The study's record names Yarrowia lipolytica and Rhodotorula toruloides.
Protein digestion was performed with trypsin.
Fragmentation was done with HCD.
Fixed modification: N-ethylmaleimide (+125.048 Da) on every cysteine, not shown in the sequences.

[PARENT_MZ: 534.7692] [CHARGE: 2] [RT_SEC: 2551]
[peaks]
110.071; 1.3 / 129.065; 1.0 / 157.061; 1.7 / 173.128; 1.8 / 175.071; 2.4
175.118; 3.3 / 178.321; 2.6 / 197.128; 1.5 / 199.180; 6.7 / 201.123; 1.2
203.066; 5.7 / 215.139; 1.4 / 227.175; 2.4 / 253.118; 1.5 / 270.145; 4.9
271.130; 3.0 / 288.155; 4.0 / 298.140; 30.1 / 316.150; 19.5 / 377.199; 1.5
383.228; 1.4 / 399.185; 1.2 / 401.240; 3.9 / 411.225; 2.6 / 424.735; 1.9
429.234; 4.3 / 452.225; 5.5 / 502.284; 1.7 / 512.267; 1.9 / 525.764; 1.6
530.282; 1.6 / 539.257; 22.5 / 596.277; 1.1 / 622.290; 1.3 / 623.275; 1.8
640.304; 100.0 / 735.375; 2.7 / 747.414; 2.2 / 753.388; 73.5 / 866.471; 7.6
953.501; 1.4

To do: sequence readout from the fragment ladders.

The precursor has m/z 534.7692 and charge 2+, which gives a neutral mass of 1067.524 Da.

y ions, from the C-terminus, starting at water plus a proton (19.018):
y1 175.118: +156.100 = R
y3 452.225: +277.107 = possibly N + Y (order not shown)
y4 539.257: +87.032 = S
y5 640.304: +101.047 = T
y6 753.388: +113.084 = L/I
y7 866.471: +113.083 = L/I
y8 953.501: +87.030 = S
From: last y ion; to: whole peptide (MH+); difference: 115.03 = maybe D

b ladder from the N-terminus, baseline proton = 1.007:
b2 203.066: +202.059 = possibly A + M, or D + S (order not shown)
b3 316.150: +113.084 = L/I
b4 429.234: +113.084 = L/I
b5 530.282: +101.048 = T

These steps get as far as [115.03 Da]SLLTS[277.107 Da]R, leaving the gaps open. Each L may be isoleucine.

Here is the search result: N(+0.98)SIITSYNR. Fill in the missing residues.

N(+0.98) weighs 115.027, for the gap of 115.03.
YN weighs 277.106, for the gap of 277.107.
The peptide's calculated mass is 1067.525 Da.

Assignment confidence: near certain
Fragment ions: 175.12 -> y1 | 452.23 -> y3 | 539.26 -> y4 | 640.30 -> y5 | 753.39 -> y6 | 377.20 -> y6²⁺ | 866.47 -> y7 | 953.50 -> y8 | 203.07 -> b2 | 316.15 -> b3 | 429.23 -> b4 | 530.28 -> b5 | 622.29 -> y5-H2O | 623.28 -> y5-NH3 | 735.38 -> y6-H2O | 424.74 -> y7-H2O²⁺ | 298.14 -> b3-H2O | 411.23 -> b4-H2O | 512.27 -> b5-H2O | 175.07 -> a2 | 288.16 -> a3 | 401.24 -> a4 | 502.28 -> a5 | 525.76 -> prec-H2O²⁺ | 173.13 -> SI-CO internal | 197.13 -> IT-H2O internal | 199.18 -> II-CO internal | 201.12 -> SI internal | 215.14 -> IT internal | 227.18 -> II internal